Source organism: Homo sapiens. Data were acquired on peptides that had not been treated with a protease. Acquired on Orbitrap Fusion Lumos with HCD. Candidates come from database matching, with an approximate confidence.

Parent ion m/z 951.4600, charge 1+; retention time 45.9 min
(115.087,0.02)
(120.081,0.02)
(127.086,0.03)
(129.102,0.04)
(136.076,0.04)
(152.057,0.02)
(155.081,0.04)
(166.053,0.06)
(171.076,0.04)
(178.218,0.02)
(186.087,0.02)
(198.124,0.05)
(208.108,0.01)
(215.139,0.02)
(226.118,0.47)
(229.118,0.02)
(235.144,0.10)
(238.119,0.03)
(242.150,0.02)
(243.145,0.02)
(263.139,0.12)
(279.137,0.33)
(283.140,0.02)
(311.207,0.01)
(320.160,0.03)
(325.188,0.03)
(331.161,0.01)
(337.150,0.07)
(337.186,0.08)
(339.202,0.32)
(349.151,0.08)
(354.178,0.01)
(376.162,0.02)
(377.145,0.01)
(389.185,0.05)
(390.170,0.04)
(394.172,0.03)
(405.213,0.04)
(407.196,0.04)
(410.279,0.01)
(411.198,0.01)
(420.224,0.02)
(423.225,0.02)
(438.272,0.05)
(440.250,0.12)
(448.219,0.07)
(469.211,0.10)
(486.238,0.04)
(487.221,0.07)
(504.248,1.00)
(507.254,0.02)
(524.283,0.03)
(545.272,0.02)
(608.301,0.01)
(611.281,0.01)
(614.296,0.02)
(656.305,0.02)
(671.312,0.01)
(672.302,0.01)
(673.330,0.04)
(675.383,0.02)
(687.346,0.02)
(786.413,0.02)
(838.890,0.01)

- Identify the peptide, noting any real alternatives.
  VYGQPQLM[+15.9949] - 99%

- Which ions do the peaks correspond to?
  immonium Y	136.076
y1	166.053
internal-GQ	186.087
internal-QP-28	198.124
y2-64	215.139
internal-QP	226.118
a2	235.144
internal-QL	242.150
b2	263.139
y2	279.137
internal-GQP	283.140
b3	320.160
internal-PQL	339.202
internal-YGQ	349.151
internal-QPQ	354.178
y3-18	389.185
y3	407.196
internal-GQPQ	411.198
a4	420.224
y4-64	440.250
b4	448.219
y4-18	486.238
y4-17	487.221
y4	504.248
b5	545.272
b6-17	656.305
y6-17	672.302
b6	673.330
b7	786.413

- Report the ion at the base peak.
  m/z 504.248 is assigned as y4, that is, the last 4 residues (PQLM), charge 1+.

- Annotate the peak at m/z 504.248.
  The peak at m/z 504.248 is the ion y4, which here means the last 4 residues (PQLM), charge 1+.